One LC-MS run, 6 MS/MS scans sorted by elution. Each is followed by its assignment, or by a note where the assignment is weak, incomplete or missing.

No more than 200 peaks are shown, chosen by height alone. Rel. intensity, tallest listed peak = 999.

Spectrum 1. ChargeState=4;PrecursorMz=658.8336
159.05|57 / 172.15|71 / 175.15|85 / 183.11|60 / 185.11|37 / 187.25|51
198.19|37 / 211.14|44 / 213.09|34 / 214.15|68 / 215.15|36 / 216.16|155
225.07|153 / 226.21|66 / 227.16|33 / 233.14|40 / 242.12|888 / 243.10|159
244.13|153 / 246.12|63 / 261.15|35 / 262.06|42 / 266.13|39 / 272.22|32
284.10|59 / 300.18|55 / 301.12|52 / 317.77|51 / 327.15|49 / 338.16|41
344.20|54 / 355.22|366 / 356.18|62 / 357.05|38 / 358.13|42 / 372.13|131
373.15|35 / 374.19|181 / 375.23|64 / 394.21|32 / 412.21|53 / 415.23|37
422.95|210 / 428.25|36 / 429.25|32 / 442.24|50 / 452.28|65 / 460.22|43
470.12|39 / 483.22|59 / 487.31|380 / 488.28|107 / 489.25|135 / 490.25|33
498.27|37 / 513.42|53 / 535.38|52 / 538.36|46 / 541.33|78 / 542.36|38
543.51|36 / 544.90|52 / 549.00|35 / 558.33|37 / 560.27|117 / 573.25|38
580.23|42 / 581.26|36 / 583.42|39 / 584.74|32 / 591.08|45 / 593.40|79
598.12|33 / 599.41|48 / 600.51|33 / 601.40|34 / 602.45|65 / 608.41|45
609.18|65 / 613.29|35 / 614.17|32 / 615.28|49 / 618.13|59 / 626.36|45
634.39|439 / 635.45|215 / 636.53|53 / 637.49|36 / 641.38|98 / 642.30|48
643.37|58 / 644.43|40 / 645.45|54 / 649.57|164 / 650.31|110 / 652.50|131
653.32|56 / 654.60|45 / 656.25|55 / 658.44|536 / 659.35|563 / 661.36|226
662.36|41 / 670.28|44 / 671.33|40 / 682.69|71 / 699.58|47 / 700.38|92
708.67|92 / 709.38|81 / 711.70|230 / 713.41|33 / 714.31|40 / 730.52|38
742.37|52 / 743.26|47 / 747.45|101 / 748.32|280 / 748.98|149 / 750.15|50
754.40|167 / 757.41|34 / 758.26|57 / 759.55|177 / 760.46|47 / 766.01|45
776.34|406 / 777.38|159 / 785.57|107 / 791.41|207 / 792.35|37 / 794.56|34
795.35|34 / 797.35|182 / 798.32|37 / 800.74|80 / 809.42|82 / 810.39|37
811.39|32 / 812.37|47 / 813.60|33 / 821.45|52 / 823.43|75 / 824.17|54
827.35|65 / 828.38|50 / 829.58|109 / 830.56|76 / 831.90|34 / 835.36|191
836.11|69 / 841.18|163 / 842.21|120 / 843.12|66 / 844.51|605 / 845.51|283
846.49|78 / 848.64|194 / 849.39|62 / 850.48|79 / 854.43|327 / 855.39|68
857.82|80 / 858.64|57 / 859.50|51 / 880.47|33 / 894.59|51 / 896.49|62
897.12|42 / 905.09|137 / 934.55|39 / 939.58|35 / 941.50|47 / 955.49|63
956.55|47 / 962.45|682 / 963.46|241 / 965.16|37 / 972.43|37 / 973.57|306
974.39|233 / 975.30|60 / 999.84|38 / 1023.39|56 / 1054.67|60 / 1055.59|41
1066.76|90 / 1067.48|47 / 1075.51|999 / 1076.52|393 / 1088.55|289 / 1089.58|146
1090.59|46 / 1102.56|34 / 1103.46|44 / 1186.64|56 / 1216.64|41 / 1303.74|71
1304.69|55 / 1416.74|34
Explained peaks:
y1 175.15
y2 246.12
y3 374.19
y4 487.31
y5 634.39
y6 747.45
y7 844.51
y7²⁺ 422.95
y8 973.57
y9 1088.55
y10 1216.64
y11 1303.74
y11²⁺ 652.50
y12 1416.74
y12²⁺ 709.38
y13²⁺ 759.55
y14²⁺ 841.18
y15²⁺ 905.09
y16³⁺ 649.57
y18²⁺ 1066.76
y18³⁺ 711.70
y19³⁺ 754.40
y20³⁺ 797.35
y21³⁺ 835.36
y22³⁺ 854.43
b4 372.13
b8 823.43
b3-H2O 225.07
b4-NH3 355.22
b4 13C 373.15
y3 13C 375.23
y4 13C 488.28
y5 13C 635.45
y7 13C 845.51
y8 13C 974.39
y9 13C 1089.58
y11 13C 1304.69
Ranked matches:
* AGNEQSVHQYTISKDEPLFLQAR with an M+1 precursor	0.75
* AGNEQ[Deamidated]SVHQYTISKDEPLFLQAR	0.05
* something unlisted	0.20
Deamidation and a 13C precursor both add about 1 Da.

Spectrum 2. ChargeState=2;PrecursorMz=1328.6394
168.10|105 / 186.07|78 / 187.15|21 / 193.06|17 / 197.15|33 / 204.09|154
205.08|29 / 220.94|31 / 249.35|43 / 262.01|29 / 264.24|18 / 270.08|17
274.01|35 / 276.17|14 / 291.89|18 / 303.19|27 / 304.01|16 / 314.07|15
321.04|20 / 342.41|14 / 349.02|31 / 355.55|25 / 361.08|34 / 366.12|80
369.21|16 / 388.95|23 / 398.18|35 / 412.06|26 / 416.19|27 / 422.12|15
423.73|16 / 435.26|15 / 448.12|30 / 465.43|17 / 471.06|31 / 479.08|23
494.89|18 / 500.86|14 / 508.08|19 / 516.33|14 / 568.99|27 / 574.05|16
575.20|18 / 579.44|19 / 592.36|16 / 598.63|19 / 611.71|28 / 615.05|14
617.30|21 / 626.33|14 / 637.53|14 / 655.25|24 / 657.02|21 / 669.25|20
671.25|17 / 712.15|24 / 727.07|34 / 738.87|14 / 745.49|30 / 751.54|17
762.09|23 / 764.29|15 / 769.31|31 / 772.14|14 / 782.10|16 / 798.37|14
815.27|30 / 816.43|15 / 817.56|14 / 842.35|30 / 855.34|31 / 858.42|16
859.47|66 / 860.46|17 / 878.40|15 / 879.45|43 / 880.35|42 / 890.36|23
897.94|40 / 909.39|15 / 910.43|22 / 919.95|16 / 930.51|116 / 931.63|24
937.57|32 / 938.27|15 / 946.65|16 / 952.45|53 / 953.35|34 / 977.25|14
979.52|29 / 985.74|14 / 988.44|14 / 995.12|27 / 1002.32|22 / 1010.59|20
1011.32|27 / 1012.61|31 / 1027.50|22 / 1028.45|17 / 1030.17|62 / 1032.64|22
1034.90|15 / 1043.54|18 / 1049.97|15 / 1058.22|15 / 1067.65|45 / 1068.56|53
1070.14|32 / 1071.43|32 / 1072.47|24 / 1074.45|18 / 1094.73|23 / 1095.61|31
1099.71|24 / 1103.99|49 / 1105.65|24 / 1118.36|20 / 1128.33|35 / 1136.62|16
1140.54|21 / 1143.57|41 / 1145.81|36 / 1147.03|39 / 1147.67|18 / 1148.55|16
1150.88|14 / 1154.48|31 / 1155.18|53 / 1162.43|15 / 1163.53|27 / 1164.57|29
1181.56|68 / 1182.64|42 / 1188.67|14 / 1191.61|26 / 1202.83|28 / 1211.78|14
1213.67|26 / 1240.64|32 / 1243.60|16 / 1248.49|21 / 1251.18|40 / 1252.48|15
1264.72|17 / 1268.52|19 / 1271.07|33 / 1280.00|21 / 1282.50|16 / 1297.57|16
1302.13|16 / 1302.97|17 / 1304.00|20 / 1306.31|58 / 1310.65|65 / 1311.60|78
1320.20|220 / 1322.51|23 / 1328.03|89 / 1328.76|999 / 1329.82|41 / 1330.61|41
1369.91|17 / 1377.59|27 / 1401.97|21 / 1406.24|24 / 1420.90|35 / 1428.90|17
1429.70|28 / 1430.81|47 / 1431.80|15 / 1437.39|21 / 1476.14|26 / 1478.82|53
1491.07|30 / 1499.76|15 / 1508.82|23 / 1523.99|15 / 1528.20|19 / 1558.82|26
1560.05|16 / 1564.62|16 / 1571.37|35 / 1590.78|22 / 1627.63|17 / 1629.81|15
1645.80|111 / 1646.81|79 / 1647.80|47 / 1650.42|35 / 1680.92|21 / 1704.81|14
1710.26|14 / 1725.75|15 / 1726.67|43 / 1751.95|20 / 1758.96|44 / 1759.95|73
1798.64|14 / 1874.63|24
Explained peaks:
y2 262.01
y3 361.08
y5 575.20
y7 745.49
y8 859.47
y9 930.51
y10 1067.65
y11 1181.56
y13 1429.70
y14 1558.82
y15 1645.80
y16 1758.96
y17²⁺ 937.57
y20²⁺ 1103.99
y23²⁺ 1264.72
b3 186.07
b4 349.02
b10 1011.32
b16 1726.67
y11-NH3 1164.57
b3-H2O 168.10
a5 422.12
a7 626.33
y8 13C 860.46
y9 13C 931.63
y11 13C 1182.64
y15 13C 1646.81
Ranked matches:
* GAGYTFGQ[Deamidated]DISETFNHANGLTLVSR	0.55
* something unlisted	0.45

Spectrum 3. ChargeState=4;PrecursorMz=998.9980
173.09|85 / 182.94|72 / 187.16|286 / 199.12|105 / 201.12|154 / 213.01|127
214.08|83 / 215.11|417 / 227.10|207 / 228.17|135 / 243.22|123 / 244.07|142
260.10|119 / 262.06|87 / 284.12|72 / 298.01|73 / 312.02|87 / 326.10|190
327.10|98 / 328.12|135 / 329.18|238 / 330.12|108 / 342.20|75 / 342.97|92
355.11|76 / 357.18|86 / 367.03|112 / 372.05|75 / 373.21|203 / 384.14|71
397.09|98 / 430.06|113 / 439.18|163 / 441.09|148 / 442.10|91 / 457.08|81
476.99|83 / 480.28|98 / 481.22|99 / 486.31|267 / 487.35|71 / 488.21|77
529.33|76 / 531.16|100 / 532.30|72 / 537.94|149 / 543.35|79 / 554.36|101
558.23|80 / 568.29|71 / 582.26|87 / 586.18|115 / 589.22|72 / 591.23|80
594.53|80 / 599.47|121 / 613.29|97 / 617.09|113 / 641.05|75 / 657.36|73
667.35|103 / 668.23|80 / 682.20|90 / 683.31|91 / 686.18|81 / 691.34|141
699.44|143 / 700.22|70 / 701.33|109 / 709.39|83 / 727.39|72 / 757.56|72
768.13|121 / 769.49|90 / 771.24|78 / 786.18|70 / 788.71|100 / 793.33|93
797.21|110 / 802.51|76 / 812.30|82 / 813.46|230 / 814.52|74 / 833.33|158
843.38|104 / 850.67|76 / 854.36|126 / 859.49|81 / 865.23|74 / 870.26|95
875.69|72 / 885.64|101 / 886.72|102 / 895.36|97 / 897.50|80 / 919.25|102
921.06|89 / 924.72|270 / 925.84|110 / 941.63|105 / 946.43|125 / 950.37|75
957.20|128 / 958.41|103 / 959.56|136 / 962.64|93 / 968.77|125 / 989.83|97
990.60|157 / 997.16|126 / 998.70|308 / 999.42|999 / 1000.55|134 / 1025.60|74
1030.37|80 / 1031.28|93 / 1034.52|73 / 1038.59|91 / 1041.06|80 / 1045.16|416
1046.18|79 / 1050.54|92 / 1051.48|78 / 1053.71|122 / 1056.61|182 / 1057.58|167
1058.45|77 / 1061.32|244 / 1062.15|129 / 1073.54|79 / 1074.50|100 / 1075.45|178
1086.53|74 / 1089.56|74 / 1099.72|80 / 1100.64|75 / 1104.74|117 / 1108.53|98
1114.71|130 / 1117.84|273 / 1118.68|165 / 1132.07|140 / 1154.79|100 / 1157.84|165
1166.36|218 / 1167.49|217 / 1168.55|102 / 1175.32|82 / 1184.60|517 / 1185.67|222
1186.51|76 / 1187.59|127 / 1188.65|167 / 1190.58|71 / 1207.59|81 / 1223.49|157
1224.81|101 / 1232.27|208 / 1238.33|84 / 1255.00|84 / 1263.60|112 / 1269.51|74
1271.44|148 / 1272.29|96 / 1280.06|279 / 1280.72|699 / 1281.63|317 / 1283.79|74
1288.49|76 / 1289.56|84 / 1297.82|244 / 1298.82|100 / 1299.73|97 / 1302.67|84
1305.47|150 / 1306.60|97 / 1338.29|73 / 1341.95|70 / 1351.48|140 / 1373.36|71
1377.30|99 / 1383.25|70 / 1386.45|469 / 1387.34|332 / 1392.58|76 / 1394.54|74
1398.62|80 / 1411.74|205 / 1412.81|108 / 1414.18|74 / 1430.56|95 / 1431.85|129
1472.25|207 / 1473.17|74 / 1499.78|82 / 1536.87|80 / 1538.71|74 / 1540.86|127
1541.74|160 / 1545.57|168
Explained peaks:
y4 480.28
y7 833.33
y8 946.43
y9 1074.50
y10 1187.59
y11 1302.67
y17²⁺ 1061.32
y18²⁺ 1117.84
y21²⁺ 1280.06
y23²⁺ 1386.45
y23³⁺ 924.72
y30³⁺ 1184.60
y33³⁺ 1297.82
b2 215.11
b3 329.18
b5 543.35
b9 1050.54
a2 187.16
y26²⁺ or y13 1545.57
Ranked matches:
* TLNLTC[Carbamidomethyl]TVFGNPDPEVIWFKNDQDIQLSEHFSVK with an M+1 precursor	0.40
* TLNLTC[Carbamidomethyl]TVFGNPDPEVIWFKN[Deamidated]DQDIQLSEHFSVK	0.30
* TLNLTC[Carbamidomethyl]TVFGNPDPEVIWFKNDQ[Deamidated]DIQLSEHFSVK	0.20
* TLNLTC[Carbamidomethyl]TVFGNPDPEVIWFKNDQDIQ[Deamidated]LSEHFSVK	0.05
Deamidation and a 13C precursor both add about 1 Da.

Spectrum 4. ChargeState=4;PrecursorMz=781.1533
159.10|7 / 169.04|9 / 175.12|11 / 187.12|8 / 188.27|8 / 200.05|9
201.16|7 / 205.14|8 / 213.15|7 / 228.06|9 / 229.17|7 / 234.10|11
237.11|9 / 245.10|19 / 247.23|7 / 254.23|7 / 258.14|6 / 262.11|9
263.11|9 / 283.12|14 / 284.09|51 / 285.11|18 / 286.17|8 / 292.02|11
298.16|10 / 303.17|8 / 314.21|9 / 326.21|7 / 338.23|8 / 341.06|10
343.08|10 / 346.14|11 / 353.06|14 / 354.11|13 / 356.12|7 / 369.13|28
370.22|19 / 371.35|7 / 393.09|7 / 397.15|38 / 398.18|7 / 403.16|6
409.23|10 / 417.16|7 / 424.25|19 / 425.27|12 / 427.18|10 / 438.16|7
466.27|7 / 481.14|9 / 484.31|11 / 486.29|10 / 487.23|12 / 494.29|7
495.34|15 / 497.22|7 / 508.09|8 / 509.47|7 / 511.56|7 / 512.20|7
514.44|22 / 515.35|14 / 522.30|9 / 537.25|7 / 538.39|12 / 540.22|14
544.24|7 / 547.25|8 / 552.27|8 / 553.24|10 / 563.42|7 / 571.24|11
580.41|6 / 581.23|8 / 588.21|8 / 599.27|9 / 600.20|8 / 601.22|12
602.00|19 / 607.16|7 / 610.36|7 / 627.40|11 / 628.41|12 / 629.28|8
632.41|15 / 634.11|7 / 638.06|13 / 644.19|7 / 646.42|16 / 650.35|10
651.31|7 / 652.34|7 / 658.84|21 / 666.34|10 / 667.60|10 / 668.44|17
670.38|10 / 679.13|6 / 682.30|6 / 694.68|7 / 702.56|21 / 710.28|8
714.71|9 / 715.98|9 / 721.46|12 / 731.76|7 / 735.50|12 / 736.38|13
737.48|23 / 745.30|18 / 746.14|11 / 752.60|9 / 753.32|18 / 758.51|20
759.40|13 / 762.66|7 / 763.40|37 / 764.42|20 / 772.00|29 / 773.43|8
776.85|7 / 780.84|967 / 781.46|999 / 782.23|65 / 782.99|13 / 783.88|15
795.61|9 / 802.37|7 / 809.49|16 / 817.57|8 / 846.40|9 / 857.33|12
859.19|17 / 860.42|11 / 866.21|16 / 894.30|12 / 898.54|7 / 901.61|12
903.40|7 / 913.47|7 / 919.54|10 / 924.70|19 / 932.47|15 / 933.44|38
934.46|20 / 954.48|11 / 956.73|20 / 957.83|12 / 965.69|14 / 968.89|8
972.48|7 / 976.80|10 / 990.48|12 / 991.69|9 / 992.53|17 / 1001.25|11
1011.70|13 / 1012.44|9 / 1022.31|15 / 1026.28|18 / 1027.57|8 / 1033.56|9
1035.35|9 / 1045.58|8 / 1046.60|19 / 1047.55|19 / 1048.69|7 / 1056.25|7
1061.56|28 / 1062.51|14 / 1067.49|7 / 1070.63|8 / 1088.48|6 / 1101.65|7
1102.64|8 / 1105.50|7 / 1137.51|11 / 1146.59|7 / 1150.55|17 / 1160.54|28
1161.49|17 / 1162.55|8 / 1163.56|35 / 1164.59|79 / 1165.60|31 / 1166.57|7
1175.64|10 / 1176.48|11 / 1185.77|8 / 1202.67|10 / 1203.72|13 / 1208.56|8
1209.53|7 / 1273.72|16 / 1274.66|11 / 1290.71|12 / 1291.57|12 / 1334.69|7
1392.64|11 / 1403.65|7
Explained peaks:
y6 758.51
y10 1088.48
y11 1175.64
y12 1290.71
y13 1403.65
y17²⁺ 924.70
b6 670.38
b7 817.57
b8 932.47
b9 1061.56
b10 1160.54
b11 1273.72
b19²⁺ 1045.58
b21²⁺ 1146.59
b9 13C 1062.51
b10 13C 1161.49
b11 13C 1274.66
y12 13C 1291.57
Ranked matches:
* KVLETVFDEVIMVDVLDSGDSAHLTLM[Oxidation]K with an M+1 precursor	0.98
Formula: C137H226N32O46S2; Explained intensity: 6%

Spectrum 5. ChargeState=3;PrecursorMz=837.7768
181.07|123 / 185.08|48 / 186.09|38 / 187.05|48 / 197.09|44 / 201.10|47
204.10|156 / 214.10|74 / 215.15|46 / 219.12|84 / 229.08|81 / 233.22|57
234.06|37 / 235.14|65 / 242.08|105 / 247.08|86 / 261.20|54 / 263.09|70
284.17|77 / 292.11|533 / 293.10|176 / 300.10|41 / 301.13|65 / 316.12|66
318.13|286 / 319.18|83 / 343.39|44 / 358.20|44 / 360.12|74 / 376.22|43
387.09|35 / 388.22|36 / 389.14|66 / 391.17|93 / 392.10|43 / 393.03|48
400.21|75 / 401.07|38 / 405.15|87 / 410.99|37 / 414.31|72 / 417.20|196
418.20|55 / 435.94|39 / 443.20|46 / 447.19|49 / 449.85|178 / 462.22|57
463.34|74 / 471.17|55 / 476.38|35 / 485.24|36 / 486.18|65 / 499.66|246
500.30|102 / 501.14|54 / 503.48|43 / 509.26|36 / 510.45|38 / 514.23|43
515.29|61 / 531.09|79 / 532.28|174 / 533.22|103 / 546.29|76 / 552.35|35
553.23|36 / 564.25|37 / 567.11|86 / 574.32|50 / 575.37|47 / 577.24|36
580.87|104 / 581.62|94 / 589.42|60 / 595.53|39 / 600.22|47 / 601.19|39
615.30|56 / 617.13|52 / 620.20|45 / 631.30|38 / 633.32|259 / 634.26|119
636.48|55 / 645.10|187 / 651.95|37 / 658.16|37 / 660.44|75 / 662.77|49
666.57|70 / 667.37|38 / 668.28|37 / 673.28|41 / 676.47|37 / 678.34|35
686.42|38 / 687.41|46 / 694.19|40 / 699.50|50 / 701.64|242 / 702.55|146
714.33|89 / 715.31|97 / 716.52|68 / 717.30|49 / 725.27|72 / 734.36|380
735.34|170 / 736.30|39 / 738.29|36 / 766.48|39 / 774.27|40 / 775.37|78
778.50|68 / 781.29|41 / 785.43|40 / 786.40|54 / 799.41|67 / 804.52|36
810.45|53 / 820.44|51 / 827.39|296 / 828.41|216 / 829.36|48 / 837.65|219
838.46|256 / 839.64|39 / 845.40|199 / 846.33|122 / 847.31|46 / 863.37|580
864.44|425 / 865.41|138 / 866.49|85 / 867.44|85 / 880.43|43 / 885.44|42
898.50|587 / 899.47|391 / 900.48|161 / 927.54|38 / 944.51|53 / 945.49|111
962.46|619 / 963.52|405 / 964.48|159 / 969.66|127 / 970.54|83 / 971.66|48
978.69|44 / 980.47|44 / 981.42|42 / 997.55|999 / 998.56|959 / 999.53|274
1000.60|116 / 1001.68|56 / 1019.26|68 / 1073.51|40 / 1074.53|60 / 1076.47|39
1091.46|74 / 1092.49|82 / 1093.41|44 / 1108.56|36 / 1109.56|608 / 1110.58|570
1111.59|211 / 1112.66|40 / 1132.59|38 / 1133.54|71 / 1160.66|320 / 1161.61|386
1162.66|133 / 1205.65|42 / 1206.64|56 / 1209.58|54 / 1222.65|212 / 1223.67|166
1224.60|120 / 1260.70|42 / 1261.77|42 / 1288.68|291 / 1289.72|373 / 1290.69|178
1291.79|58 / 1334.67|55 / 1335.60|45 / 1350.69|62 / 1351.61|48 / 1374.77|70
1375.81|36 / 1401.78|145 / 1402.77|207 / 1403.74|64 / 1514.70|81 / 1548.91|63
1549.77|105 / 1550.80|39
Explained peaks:
y2 204.10
y3 318.13
y4 417.20
y5 532.28
y6 633.32
y7 734.36
y8 863.37
y9 962.46
y10 1109.56
y11 1222.65
y12 1350.69
b4 486.18
b6 714.33
b7 827.39
b8 898.50
b8²⁺ 449.85
b9 997.55
b10 1160.66
b10²⁺ 580.87
b11 1288.68
b11²⁺ 645.10
b12 1401.78
b12²⁺ 701.64
b13 1548.91
y5-H2O 514.23
y8-H2O 845.40
y9-H2O 944.51
y9-NH3 945.49
y10-NH3 1092.49
b2-H2O 197.09
b7-NH3 810.45
y4 13C 418.20
y6 13C 634.26
y7 13C 735.34
b8 13C 899.47
y9 13C 963.52
y10-NH3 13C 1093.41
y11 13C 1223.67
y12 13C 1351.61
Ranked matches:
* TLDREVIAVYQLFVETTDVNGK with an M+1 precursor	0.85
* something unlisted	0.15
Formula: C112H180N28O37; Explained intensity: 39%

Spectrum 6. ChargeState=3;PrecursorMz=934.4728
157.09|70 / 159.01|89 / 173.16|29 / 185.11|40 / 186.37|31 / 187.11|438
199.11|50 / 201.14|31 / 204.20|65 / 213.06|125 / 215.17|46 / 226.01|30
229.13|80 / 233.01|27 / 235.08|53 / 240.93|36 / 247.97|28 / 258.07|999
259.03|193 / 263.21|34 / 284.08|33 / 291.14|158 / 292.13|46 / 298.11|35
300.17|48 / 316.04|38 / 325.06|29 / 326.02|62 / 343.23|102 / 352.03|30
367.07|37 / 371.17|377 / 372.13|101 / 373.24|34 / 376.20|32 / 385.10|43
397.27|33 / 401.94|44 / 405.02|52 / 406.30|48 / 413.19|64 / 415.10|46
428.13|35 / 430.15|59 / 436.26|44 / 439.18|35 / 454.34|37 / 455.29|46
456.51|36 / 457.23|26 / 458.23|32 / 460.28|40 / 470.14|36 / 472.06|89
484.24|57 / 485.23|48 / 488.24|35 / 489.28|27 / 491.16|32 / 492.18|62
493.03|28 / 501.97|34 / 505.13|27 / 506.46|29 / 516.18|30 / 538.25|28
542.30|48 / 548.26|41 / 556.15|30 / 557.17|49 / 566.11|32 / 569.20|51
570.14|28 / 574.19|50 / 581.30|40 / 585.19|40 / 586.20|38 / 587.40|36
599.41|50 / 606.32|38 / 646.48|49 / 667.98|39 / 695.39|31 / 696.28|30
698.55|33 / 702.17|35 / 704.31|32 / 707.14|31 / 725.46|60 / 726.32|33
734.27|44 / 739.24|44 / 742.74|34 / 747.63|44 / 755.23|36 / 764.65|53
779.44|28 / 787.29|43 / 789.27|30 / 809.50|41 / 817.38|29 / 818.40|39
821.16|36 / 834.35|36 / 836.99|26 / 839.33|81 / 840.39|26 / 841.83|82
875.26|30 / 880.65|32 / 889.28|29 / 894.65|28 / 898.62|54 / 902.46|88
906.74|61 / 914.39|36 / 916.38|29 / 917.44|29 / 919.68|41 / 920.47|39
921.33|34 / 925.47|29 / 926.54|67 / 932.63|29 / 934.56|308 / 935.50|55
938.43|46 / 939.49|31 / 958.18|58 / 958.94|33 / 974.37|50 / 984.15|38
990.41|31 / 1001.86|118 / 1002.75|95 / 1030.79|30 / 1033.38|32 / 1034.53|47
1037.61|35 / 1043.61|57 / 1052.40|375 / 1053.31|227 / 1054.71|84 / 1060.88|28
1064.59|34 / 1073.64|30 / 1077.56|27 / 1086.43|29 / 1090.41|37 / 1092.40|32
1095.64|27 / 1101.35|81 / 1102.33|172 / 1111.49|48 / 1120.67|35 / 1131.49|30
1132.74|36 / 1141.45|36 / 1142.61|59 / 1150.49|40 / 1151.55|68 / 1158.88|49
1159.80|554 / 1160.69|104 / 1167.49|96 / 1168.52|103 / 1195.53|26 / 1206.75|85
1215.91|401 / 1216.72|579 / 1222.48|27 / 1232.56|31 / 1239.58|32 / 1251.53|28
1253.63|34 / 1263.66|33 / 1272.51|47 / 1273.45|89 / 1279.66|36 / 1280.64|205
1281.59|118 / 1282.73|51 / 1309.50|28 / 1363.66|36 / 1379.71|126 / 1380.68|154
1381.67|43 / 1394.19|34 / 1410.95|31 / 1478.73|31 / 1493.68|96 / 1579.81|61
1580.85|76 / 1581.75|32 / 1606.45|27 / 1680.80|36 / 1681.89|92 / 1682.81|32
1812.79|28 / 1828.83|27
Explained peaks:
y2 204.20
y3 291.14
y5 569.20
y7 839.33
y8 938.43
y10 1168.52
y11 1281.59
y12 1380.68
y13 1493.68
y14 1580.85
y15 1681.89
y15²⁺ 841.83
y16 1828.83
y18²⁺ 1001.86
y19²⁺ 1052.40
y20²⁺ 1102.33
y21²⁺ 1159.80
y22²⁺ 1215.91
b2 187.11
b3 258.07
b4 371.17
b5 484.24
b6-H2O 581.30
a2 159.01
a4 343.23
a13 1280.64
b4 13C 372.13
y7 13C 840.39
y8 13C 939.49
y11 13C 1282.73
y12 13C 1381.67
y14 13C 1581.75
y15 13C 1682.81
Ranked matches:
* DAAIIDVTSSFTSLVLDN[Deamidated]VNRYDSGK	0.85
* something unlisted	0.15
Formula: C121H193N31O45; Explained intensity: 40%

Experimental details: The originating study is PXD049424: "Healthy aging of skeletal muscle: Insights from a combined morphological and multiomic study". Material from Homo sapiens was analysed. Experimental condition: material: skeletal muscle biopsy; clinical group: healthy (no neuromuscular disorder); extract: whole tissue protein lysate, tryptic digest. Digestion was done with trypsin. Spectra from Orbitrap Fusion Lumos, fragmentation method HCD. Fragment tolerance: 0.5 m/z.